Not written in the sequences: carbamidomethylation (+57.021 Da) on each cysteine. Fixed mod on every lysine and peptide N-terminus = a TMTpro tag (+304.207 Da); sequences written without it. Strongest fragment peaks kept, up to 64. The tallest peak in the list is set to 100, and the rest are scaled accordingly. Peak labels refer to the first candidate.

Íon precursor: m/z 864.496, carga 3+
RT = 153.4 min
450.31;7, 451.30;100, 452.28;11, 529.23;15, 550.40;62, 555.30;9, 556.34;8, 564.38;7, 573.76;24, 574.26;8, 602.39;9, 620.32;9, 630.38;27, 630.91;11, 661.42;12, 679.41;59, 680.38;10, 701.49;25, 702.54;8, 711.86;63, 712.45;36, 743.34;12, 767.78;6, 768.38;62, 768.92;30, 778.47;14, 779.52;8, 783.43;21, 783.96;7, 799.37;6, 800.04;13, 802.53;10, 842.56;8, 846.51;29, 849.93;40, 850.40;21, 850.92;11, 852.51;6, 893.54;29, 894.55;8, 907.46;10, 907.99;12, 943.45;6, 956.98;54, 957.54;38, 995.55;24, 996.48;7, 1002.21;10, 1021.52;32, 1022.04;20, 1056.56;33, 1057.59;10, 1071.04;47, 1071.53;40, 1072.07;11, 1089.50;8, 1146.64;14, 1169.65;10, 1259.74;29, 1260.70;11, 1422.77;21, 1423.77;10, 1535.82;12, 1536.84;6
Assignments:
451.30  y1
452.28  y1 13C
550.40  y2
573.76  b9 2+
602.39  b3
630.38  b10 2+
661.42  y3-H2O
679.41  y3
680.38  y3 13C
701.49  b4
702.54  b4 13C
711.86  b11 2+
768.38  b12 2+
778.47  y4
779.52  y4 13C
802.53  b5
849.93  b13 2+
893.54  y5
894.55  y5 13C
907.99  b14 2+
956.98  b15 2+
995.55  y15 2+
1021.52  b16 2+
1056.56  y6
1071.04  b17 2+
1146.64  b9
1169.65  y7
1259.74  b10
1260.70  b10 13C
1422.77  b11
1423.77  b11 13C
1535.82  b12
1536.84  b12 13C
Proposed peptide: LLAVTDTGALYLYDVEVK
Estimated probability: 99%
PTMs: only the fixed ones | Calculated monoisotopic mass: 2590.4755 Da | Matched intensity: 67% | Backbone bonds with an ion: 12 of 17 | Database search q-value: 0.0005 | Source protein: tRNA (34-2'-O)-methyltransferase regulator WDR6 (WDR6, Q9NNW5) | Protein positions: 362-379 | Observed mass: 2590.466 Da | Order not fixed by the main ion series: L1-A3, D6-A9

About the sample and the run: In terms of species, the sample is from Homo sapiens. Proteins were subjected to digestion with trypsin. For these spectra the fragmentation method was CID. Low-resolution MS/MS; allow 0.5 m/z on fragment masses.